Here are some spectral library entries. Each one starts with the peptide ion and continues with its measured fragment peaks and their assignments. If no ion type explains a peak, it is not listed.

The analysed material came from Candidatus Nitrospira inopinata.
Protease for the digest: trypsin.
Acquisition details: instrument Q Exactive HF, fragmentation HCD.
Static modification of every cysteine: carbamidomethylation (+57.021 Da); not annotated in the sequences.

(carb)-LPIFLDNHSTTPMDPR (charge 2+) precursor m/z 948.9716
[157.098, 2] (b1+)
[158.093, 1] (y1-NH3+)
[175.119, 12] (y1+)
[183.150, 4] (int(PI-CO))
[211.145, 4] (int(PI))
[254.150, 3] (b2+)
[254.162, 2] (y2-H2O+)
[255.145, 3] (y2-NH3+)
[272.172, 100] (y2+)
[339.241, 1] (a3+)
[358.212, 4] (int(PIF))
[367.234, 3] (b3+)
[471.297, 2] (int(PIFL))
[514.302, 1] (b4+)
[586.325, 3] (int(PIFLD))
[615.293, 4] (y5+)
[716.341, 2] (y6+)
[817.392, 2] (y7+)
[870.922, 4] (y15++)
[904.420, 3] (y8+)
[1041.482, 3] (y9+)
[1155.527, 3] (y10+)
[1270.548, 4] (y11+)
[1383.627, 2] (y12+)
[1530.704, 1] (y13+)
[1608.741, 2] (b14-NH3+)
[1625.759, 2] (b14+)
Certainty: 0.90

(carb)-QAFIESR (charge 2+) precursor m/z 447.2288
[84.045, 53] (E-H2O immonium)
[86.097, 48] (L/I immonium)
[101.072, 29] (Q immonium)
[120.081, 57] (F immonium)
[144.077, 52] (a1+)
[158.093, 10] (y1-NH3+)
[172.072, 90] (b1+)
[175.119, 28] (y1+)
[226.083, 36] (b2-NH3+)
[243.109, 36] (b2+)
[245.125, 11] (y2-NH3+)
[262.152, 71] (y2+)
[332.198, 9] (int(AFI))
[373.152, 14] (b3-NH3+)
[373.183, 7] (y3-H2O+)
[391.194, 54] (y3+)
[504.278, 100] (y4+)
[651.347, 46] (y5+)
[722.384, 63] (y6+)
Certainty: 0.90

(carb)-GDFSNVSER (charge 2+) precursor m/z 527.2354
[87.056, 2] (N immonium)
[101.035, 21] (b1+)
[102.055, 2] (E immonium)
[120.081, 100] (F immonium)
[158.093, 3] (y1-NH3+)
[175.119, 21] (y1+)
[202.082, 3] (int(SN))
[207.113, 4] (int(FS-CO))
[216.062, 16] (b2+)
[217.082, 2] (int(SE))
[235.108, 12] (int(FS))
[263.103, 2] (int(DF))
[304.162, 4] (y2+)
[335.135, 8] (a3+)
[363.130, 7] (b3+)
[374.168, 5] (y3-NH3+)
[391.194, 31] (y3+)
[432.151, 3] (b4-H2O+)
[490.263, 16] (y4+)
[587.279, 5] (y5-NH3+)
[604.306, 32] (y5+)
[673.327, 4] (y6-H2O+)
[674.312, 6] (y6-NH3+)
[691.338, 63] (y6+)
[838.406, 11] (y7+)
[953.437, 3] (y8+)
Certainty: 0.90